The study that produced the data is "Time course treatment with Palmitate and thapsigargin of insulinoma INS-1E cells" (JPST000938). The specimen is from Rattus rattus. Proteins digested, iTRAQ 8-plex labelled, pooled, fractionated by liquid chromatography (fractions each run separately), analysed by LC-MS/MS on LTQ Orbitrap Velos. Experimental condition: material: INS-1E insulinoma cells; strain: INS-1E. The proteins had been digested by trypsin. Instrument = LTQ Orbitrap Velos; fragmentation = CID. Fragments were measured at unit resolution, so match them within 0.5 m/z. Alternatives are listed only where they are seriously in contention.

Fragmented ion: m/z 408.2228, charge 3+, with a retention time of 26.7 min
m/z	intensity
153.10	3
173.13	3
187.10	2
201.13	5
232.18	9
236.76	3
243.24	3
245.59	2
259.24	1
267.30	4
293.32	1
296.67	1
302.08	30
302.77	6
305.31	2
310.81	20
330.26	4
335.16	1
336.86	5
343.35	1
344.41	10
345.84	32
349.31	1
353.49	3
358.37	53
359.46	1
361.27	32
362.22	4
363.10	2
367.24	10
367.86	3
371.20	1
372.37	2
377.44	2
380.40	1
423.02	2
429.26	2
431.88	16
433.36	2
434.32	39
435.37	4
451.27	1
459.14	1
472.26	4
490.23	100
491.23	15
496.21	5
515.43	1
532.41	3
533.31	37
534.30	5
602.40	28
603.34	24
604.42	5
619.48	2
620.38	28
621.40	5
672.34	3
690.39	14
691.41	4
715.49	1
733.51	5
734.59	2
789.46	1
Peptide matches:
1. (itraq8)-EVSLEEGR, 99%
Mods: an iTRAQ 8-plex tag on the N-terminus
Molecular formula: C44[13C]7H87N14[15N]O19
Monoisotopic mass: 1221.6508 Da
Precursor error: -3.4 ppm
Matched intensity: 80%
Cleavages seen: 6 of 7
Residues the ladder does not order: G7-R8
Interpreted peaks: 232.18 [y2] | 302.08 [y5^2] | 310.81 [b3^2] | 345.84 [y6^2] | 358.37 [b4-H2O^2] | 361.27 [y3] | 362.22 [y3 iso1] | 367.24 [b4^2] | 431.88 [b5^2] | 434.32 [b1] | 435.37 [b1 iso1] | 472.26 [y4-H2O] | 490.23 [y4] | 491.23 [y4 iso1] | 533.31 [b2] | 534.30 [b2 iso1] | 602.40 [b3-H2O] | 620.38 [b3] | 621.40 [b3 iso1] | 672.34 [y6-H2O] | 690.39 [y6] | 691.41 [y6 iso1] | 733.51 [b4] | 734.59 [b4 iso1] | 789.46 [y7]